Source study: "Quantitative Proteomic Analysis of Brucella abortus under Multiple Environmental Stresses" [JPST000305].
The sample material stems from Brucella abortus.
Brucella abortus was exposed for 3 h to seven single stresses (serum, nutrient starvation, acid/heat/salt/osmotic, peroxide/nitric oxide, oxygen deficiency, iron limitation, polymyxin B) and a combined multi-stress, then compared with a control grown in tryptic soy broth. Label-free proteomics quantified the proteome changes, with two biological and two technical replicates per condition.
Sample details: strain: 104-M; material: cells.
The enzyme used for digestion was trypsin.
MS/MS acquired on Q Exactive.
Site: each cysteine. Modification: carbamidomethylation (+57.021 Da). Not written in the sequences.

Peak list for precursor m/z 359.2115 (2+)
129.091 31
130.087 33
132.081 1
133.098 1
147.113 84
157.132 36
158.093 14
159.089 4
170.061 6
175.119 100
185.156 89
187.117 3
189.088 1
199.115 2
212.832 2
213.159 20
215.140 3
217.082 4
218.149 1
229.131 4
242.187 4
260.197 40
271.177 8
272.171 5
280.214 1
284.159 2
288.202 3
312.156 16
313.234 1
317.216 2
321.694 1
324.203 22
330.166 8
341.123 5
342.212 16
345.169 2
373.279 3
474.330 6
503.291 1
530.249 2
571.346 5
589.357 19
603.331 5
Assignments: 147.113 y1; 260.197 y2; 373.279 y3; 474.330 y4; 589.357 y5; 130.087 y1-NH3; 242.187 y2-H2O; 571.346 y5-H2O; 321.694 y6-H2O(2+); 312.156 internal DTI-H2O; 330.166 internal DTI
Match: GADTIIK
Posterior probability: 99%
Mods: none | Calculated mass: 716.4069 Da | Intensity explained: 35% | Cleavages seen: 5 of 6 | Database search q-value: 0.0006 | Source protein: Lytic murein transglycosylase, hypothetical (BruAb1_1807, Q57B61) | Location: 94-100 | Organism: Brucella abortus | Neutral mass: 716.408 Da